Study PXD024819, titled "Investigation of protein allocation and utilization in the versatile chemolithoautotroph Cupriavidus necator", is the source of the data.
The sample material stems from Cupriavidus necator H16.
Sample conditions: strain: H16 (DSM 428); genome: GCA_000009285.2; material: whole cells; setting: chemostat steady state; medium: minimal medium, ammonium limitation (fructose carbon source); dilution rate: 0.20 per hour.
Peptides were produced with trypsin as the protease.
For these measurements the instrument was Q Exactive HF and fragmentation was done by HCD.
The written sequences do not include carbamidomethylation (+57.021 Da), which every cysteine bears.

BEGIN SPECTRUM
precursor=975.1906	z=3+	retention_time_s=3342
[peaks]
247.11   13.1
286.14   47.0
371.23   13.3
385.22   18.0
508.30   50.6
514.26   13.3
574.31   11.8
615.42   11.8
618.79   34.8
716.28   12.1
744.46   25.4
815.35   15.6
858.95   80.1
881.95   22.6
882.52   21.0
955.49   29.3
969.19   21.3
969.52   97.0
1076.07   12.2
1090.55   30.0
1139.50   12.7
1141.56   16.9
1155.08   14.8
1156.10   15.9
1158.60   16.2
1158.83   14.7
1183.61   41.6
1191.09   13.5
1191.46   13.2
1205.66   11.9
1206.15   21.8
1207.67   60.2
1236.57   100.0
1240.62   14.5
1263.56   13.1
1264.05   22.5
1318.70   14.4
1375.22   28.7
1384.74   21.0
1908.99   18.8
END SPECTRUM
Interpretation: RVEEVVGIPIDMISTGPDRDETILLR (90%)
Modified residues: none
Formula: C126H215N35O42S
Calculated monoisotopic mass: 2922.5485 Da
Error: +0.5 ppm
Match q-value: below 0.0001
Protein: Adenylosuccinate synthetase (purA, A0AAE5ZFE8)
Residues: 416-441
Neutral mass: 2922.550 Da
Marked peaks: b3 at 385.22 | y8++ at 508.30 | b4 at 514.26 | y5 at 615.42 | y6 at 744.46 | y15++ at 858.95 | parent-H2O+++ at 969.19 | parent-NH3+++ at 969.52 | b20++ at 1090.55 | b21++ at 1155.08 | y22++ at 1205.66 | y22++ isotope at 1206.15 | b11 at 1207.67 | b24++ at 1318.70 | b25++ at 1375.22 | b18 at 1908.99